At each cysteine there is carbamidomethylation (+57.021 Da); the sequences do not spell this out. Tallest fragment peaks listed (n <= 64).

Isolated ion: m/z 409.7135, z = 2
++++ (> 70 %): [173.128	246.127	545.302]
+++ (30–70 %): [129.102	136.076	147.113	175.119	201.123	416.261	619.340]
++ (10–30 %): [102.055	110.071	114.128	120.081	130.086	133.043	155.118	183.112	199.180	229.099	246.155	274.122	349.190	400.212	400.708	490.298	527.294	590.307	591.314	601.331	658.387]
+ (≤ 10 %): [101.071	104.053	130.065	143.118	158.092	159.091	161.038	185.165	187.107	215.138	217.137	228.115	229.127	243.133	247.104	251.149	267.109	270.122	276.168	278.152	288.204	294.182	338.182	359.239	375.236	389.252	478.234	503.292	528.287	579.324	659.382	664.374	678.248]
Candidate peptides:
  CLEGLAR (0.99)
Mods: only the fixed ones
Calculated mass: 817.4116 Da
Explained intensity: 37%
Cleavages seen: 6 of 6
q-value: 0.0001
Neutral mass: 817.412 Da
Explained peaks:
* 175.12 = y1
* 246.16 = y2
* 359.24 = y3
* 416.26 = y4
* 545.30 = y5
* 658.39 = y6
* 274.12 = b2
* 158.09 = y1-NH3
* 229.13 = y2-NH3
* 527.29 = y5-H2O
* 133.04 = a1
* 246.13 = a2
* 400.71 = prec-H2O++
* 102.06 = imm(E)

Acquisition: Material from Arabidopsis thaliana was analysed. Anthers at flower stages 12-15 were collected; proteins were immunoprecipitated via the FLAG or GFP tag and analysed by LC-MS/MS on an LTQ instrument. Recorded for this sample: material: anthers; time: flower stage 12-15; genotype: wild type; extract: anti-FLAG immunoprecipitation. Peptides were generated by digestion with trypsin. Fragmentation by HCD; spectra measured on LTQ.